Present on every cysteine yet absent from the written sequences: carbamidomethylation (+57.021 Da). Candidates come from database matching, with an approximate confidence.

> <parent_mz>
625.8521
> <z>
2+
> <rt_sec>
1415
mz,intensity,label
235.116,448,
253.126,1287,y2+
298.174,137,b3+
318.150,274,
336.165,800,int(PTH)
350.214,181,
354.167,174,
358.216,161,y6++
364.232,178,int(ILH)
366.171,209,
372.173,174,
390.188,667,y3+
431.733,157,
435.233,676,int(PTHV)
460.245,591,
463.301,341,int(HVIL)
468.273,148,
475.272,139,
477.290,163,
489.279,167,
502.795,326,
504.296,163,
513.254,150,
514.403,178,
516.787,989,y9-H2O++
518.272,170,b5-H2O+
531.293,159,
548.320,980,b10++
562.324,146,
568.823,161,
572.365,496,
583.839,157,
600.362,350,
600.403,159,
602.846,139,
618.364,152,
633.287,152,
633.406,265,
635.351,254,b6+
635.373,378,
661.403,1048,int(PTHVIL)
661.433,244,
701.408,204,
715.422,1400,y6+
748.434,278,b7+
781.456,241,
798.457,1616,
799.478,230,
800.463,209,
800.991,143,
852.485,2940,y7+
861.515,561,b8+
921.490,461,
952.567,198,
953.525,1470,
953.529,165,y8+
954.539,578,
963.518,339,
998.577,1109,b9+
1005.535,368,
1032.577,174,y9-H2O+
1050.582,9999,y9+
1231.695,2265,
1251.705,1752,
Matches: {"SIPTHVILHPH": "confident, 99%"}
Modifications: none; Elemental formula: C58H91N17O14; Theoretical neutral mass: 1249.6931 Da; Mass error: -2.8 ppm; Cleavages seen: 9 of 10; Source protein: Glucokinase (glk, B8GXA8); Location: 302-312; Species: Caulobacter vibrioides; Observed mass: 1249.690 Da; Specificity: one end was not made by the enzyme

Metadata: The analysed material came from Caulobacter vibrioides NA1000. Sample details: strain: NA1000; medium: PYE. Peptides were generated by digestion with trypsin. Spectrometer: timsTOF Pro.